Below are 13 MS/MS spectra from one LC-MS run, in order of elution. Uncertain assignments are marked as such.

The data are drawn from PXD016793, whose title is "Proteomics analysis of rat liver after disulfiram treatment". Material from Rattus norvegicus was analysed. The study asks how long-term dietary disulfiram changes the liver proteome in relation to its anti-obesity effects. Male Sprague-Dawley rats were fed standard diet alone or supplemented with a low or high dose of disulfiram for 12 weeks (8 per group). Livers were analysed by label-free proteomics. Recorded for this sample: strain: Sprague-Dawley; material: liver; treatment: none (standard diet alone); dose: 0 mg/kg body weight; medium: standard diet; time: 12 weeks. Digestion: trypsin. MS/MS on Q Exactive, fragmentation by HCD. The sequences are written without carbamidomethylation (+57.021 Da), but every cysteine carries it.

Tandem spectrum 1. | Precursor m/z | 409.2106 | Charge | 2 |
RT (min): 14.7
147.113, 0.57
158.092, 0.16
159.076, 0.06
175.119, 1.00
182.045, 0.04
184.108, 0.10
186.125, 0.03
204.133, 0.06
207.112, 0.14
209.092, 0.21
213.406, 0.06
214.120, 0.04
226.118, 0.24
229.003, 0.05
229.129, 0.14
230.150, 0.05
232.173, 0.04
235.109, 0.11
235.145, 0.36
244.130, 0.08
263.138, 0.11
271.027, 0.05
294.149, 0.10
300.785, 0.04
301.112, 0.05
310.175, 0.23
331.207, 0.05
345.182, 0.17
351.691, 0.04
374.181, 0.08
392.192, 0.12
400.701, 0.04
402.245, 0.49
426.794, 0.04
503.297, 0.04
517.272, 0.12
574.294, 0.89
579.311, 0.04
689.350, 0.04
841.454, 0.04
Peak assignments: 175.12: y1; 331.21: y3; 402.25: y4; 517.27: y5; 574.29: y6; 244.13: b2; 158.09: y1-NH3; 226.12: b2-H2O; 235.11: b5-H2O²⁺; 400.70: parent-NH3²⁺; 186.13: internal-KG; 301.11: internal-GDAG
Proposed peptide: DKGDAGVR
Reliability: confident, 98%
Other candidates: none in contention

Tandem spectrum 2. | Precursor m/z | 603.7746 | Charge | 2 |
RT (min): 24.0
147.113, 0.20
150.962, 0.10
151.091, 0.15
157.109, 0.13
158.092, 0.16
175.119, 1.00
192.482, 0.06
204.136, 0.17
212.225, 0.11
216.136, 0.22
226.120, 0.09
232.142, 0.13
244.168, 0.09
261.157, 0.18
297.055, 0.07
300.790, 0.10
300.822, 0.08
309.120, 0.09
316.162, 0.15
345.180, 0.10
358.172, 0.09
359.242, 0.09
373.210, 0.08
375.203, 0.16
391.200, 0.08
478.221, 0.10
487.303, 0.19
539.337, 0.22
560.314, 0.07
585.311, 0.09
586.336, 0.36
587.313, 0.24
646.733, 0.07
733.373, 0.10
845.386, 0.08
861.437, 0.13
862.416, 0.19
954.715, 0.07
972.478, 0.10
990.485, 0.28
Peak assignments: 147.11: y1; 244.17: y2; 487.30: y4; 733.37: y6; 862.42: y7; 990.49: y8; 585.31: y5-NH3; 845.39: y7-NH3
Proposed peptide: ESQEMDSRPK
Reliability: confident, 99%
Other candidates: none in contention

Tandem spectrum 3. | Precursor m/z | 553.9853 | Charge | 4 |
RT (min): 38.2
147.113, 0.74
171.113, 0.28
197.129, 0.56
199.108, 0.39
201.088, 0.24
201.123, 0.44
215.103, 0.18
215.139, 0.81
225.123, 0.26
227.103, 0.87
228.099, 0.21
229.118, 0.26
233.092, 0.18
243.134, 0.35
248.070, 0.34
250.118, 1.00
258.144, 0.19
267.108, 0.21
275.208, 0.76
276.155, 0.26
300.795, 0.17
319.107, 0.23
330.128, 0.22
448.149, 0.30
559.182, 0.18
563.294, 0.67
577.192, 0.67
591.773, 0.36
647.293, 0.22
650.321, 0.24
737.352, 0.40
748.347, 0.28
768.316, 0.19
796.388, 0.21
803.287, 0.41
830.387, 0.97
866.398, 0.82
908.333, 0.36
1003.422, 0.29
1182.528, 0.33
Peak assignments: 147.11: y1; 275.21: y2; 748.35: y7; 250.12: y7³⁺; 1182.53: y11; 591.77: y11²⁺; 248.07: b2; 319.11: b3; 448.15: b4; 577.19: b5; 803.29: b7; 647.29: y12-H2O²⁺; 559.18: b5-H2O; 330.13: internal-AEE
Proposed peptide: SCAEEPEVEPEAHEGDGDKK
Reliability: probable, 90%
Other candidates: none in contention

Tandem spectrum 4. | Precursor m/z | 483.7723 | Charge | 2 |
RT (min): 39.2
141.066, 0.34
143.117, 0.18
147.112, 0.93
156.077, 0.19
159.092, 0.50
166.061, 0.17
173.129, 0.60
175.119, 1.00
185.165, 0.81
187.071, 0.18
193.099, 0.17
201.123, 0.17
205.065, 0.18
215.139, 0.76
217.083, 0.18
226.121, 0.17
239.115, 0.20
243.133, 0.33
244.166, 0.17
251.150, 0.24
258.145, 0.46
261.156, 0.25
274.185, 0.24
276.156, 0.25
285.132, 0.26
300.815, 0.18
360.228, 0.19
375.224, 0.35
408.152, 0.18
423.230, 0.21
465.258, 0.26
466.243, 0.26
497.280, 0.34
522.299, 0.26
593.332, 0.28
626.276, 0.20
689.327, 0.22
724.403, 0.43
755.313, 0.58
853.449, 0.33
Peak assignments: 147.11: y1; 261.16: y3; 360.23: y4; 497.28: y5; 724.40: y7; 853.45: y8; 243.13: b2; 593.33: y6-NH3; 215.14: a2
Proposed peptide: IENIHVGGK
Reliability: confident, 99%
Other candidates: none in contention

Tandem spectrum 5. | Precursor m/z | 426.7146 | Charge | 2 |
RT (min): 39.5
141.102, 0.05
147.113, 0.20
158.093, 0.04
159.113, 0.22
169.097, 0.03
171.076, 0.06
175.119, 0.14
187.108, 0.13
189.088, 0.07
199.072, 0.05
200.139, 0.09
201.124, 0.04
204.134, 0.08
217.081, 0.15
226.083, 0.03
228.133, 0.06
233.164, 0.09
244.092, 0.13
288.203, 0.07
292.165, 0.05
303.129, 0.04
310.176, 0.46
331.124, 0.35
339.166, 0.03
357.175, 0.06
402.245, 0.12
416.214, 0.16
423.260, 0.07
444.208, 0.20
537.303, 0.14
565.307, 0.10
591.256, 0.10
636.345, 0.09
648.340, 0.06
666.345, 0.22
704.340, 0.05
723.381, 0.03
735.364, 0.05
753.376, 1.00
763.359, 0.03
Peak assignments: 175.12: y1; 288.20: y2; 402.25: y3; 565.31: y4; 636.35: y5; 723.38: y6; 217.08: b2; 158.09: y1-NH3; 199.07: b2-H2O; 189.09: a2
Proposed peptide: ESAYNLR
Reliability: confident, 99%
Other candidates: none in contention

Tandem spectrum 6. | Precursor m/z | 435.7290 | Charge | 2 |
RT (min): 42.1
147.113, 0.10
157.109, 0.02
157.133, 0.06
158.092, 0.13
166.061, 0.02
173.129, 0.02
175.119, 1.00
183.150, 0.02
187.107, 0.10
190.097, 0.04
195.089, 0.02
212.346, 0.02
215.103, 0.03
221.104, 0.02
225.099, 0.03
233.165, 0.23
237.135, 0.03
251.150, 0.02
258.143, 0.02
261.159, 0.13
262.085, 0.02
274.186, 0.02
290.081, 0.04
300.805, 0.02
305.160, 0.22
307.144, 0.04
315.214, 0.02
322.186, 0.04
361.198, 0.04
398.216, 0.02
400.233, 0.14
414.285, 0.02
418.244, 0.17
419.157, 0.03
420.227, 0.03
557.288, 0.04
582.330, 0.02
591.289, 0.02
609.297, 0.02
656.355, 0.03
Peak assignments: 147.11: y1; 307.14: y2; 420.23: y3; 557.29: y4; 656.36: y5; 215.10: b2; 187.11: a2
Proposed peptide: DVVHLCK
Reliability: probable, 90%
Other candidates: none in contention

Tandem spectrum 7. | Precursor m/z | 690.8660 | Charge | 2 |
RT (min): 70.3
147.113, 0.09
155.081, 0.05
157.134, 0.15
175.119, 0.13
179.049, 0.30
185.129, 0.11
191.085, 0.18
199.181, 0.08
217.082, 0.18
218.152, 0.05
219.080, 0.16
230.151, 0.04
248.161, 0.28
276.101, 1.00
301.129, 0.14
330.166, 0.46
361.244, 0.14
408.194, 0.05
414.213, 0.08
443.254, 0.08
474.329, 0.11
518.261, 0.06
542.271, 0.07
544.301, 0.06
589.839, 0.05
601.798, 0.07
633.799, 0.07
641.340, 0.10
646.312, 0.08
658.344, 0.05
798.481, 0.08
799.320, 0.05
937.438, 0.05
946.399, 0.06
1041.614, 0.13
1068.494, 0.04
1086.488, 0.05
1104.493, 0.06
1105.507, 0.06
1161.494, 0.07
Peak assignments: 175.12: y1; 798.48: y8; 1041.61: y11; 589.84: y12²⁺
Proposed peptide: DSHGSVSIVVGAPR
Reliability: probable, 90%
Other candidates: none in contention
Likely co-fragmented peptide: M(+15.99)AGSAFDFENM(+15.99)K [z=2] - 147.11: y1; 219.08: b2; 276.10: b3; 408.19: y3; 946.40: y7; 1161.49: y10

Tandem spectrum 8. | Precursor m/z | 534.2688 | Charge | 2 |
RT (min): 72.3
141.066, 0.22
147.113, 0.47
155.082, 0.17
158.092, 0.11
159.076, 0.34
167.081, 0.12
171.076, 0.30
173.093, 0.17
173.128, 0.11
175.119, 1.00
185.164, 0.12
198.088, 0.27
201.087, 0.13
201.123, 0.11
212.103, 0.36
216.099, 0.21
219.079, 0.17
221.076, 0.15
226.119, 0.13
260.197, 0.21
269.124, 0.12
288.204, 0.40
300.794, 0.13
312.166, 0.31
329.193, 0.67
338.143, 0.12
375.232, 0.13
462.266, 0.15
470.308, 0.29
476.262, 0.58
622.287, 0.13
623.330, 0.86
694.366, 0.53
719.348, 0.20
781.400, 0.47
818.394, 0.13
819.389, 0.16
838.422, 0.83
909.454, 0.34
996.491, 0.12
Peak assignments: 175.12: y1; 329.19: y3; 476.26: y4; 623.33: y5; 312.17: y5²⁺; 694.37: y6; 781.40: y7; 838.42: y8; 909.45: y9; 996.49: y10; 159.08: b2; 158.09: y1-NH3; 141.07: b2-H2O; 212.10: b3-H2O; 269.12: b4-H2O; 155.08: internal-PG; 198.09: internal-SAG-H2O; 216.10: internal-SAG
Proposed peptide: ASAGSAFFPGR
Reliability: confident, 99%
Other candidates: none in contention

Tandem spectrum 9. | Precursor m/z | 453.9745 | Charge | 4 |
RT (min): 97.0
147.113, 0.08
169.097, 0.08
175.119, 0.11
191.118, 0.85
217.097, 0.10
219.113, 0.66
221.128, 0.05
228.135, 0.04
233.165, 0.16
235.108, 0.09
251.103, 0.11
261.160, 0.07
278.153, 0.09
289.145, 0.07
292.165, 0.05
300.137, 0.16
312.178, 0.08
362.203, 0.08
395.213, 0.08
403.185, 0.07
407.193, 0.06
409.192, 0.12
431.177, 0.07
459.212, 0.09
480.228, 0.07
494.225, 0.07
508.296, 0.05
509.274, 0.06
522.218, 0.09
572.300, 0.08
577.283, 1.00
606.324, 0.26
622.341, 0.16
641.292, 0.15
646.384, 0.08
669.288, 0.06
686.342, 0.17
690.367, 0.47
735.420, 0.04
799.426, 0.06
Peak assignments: 175.12: y1; 312.18: y2; 459.21: y3; 572.30: y4; 686.34: y5; 799.43: y6; 669.29: b5; 395.21: y3-CH4SO; 508.30: y4-CH4SO; 622.34: y5-CH4SO; 235.11: a2; 641.29: a5
Proposed peptide: FDYKDPTFLNLM(+15.99)HR
Reliability: probable, 90%
Other candidates: none in contention
Likely co-fragmented peptide: AFLPAMMK [z=2] - 147.11: y1; 219.11: b2; 278.15: y2; 409.19: y3; 480.23: y4; 577.28: y5; 690.37: y6

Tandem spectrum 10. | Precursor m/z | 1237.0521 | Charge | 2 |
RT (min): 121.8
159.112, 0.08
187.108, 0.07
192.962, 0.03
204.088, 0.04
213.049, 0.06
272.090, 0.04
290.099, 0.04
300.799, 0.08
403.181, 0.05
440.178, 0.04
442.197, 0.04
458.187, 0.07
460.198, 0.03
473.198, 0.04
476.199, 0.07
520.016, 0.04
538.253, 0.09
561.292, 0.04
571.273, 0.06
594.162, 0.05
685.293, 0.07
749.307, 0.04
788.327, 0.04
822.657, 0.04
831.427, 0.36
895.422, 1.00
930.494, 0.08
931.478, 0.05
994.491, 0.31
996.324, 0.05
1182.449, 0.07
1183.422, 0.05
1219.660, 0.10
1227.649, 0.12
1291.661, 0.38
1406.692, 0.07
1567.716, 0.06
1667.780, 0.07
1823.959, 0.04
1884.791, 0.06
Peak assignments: 538.25: y4; 685.29: y5; 895.42: y7; 994.49: y8; 1291.66: y11; 1406.69: y12; 1667.78: y14; 187.11: b2; 476.20: b5; 1182.45: b11; 831.43: y7-CH4SO; 930.49: y8-CH4SO; 458.19: b5-H2O; 571.27: b6-H2O; 788.33: b8-H2O; 159.11: a2; 272.09: internal-SSD-H2O; 290.10: internal-SSD; 403.18: internal-SSDL
Proposed peptide: SVSSDLGCTCDPSIVPIM(+15.99)DFEK
Reliability: probable, 90%
Other candidates: none in contention

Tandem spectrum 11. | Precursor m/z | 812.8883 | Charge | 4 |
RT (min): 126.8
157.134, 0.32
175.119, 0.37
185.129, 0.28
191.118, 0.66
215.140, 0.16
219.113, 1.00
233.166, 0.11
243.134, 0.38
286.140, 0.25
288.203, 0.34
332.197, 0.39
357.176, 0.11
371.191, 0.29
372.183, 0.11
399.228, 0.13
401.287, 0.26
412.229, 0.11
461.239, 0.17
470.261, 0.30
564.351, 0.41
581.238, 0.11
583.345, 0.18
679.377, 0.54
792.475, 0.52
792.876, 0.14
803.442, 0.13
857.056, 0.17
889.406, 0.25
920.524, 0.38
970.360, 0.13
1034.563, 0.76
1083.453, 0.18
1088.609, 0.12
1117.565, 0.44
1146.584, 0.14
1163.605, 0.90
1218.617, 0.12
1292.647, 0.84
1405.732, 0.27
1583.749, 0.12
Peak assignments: 412.23: y3; 1583.75: y12; 857.06: y21³⁺; 889.41: y22³⁺; 185.13: b2; 399.23: b4; 470.26: b5; 583.35: b6; 157.13: a2
Proposed peptide: AIVDALPPPCESACALPM(+15.99)DVDKWFHHQK
Reliability: probable, 90%
Other candidates: none in contention
Likely co-fragmented peptide: AFLEENQLDYIIR [z=2] - 175.12: y1; 219.11: b2; 288.20: y2; 332.20: b3; 401.29: y3; 461.24: b4; 564.35: y4; 679.38: y5; 920.52: y7; 1034.56: y8; 1163.61: y9; 1292.65: y10; 1405.73: y11

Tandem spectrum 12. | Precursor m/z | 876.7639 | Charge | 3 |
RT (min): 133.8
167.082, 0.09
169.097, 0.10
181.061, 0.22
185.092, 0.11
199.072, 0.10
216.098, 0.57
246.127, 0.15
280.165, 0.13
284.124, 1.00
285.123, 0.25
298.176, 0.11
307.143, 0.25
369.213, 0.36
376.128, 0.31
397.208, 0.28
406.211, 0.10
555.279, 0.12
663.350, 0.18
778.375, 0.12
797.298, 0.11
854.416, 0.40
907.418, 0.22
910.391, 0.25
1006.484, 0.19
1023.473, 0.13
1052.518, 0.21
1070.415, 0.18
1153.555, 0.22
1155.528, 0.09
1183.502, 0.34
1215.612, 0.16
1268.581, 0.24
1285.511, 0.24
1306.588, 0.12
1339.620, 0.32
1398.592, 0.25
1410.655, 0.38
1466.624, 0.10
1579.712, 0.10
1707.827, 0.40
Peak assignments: 1215.61: y12; 663.35: y13-H2O²⁺
Proposed peptide: EGVYELATFQM(+15.99)KPGGPALWGDAFK
Reliability: possible, 60%
Other candidates: none in contention

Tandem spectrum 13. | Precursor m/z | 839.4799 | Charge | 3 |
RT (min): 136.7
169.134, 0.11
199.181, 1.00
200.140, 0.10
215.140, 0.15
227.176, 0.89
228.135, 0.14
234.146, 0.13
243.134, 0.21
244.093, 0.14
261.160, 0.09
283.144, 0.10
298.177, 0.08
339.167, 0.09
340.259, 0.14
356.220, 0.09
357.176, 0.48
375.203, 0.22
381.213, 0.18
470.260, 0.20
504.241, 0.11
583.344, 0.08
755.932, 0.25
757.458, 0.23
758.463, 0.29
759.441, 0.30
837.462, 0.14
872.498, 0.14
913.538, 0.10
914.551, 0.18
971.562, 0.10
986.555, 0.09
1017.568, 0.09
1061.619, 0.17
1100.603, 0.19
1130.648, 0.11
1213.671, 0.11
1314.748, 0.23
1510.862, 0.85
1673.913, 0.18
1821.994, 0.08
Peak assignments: 234.15: y2; 381.21: y3; 872.50: y7; 971.56: y8; 1100.60: y9; 1213.67: y10; 1314.75: y11; 1510.86: y13; 755.93: y13²⁺; 1673.91: y14; 837.46: y14²⁺; 227.18: b2; 340.26: b3; 583.34: b5; 199.18: a2; 200.14: internal-NL-CO; 215.14: internal-TL; 228.14: internal-NL; 243.13: internal-IE; 244.09: internal-EN; 261.16: internal-LF; 298.18: internal-PVT; 339.17: internal-IEN-H2O; 356.22: internal-IIE; 357.18: internal-IEN; 375.20: internal-NLF; 470.26: internal-IIEN; 504.24: internal-ENLF
Proposed peptide: IIIENLFYPVTLEVLHQIFSK
Reliability: confident, 99%
Other candidates: none in contention